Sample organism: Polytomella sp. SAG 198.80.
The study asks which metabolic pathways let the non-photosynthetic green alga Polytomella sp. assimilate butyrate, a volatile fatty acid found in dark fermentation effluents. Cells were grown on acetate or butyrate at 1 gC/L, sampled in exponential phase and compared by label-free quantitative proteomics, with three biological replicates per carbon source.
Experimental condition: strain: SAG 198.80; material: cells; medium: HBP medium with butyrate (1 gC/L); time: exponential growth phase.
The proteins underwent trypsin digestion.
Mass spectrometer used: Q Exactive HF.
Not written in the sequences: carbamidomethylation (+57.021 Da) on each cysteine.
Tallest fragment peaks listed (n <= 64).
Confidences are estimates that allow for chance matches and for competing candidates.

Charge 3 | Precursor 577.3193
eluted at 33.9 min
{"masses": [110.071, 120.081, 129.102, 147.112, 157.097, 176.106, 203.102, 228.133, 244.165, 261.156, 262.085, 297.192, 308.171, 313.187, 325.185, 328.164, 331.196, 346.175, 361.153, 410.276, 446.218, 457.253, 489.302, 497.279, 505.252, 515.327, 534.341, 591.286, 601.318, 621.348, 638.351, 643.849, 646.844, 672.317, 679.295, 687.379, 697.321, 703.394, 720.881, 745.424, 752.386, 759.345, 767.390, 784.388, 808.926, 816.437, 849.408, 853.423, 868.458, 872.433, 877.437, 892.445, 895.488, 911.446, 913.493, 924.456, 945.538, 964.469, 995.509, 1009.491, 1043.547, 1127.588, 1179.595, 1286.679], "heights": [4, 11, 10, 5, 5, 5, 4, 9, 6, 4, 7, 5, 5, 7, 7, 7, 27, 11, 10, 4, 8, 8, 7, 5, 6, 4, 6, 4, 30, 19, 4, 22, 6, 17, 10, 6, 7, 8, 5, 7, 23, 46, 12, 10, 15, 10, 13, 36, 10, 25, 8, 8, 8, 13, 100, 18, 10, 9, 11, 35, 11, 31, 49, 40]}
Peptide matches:
* LGGPLIGIHISPEDPSK (99%)
Mods: none; Monoisotopic mass: 1728.9410 Da; Precursor error: -2.9 ppm; Share of listed intensity explained: 33%; Observed mass: 1728.936 Da; Order taken from the database: G7-I8, P12-E13, P15-S16
Fragment matches:
110.071,imm(H)
129.102,y1-H2O
147.112,y1
157.097,y3-H2O++
228.133,b3
297.192,a4
308.171,int. GIH
313.187,y3-H2O
325.185,b4
331.196,y3
446.218,y4
505.252,y9++
646.844,y12++
672.317,y6
759.345,y7
808.926,y16++
872.433,y8
1009.491,y9
1179.595,y11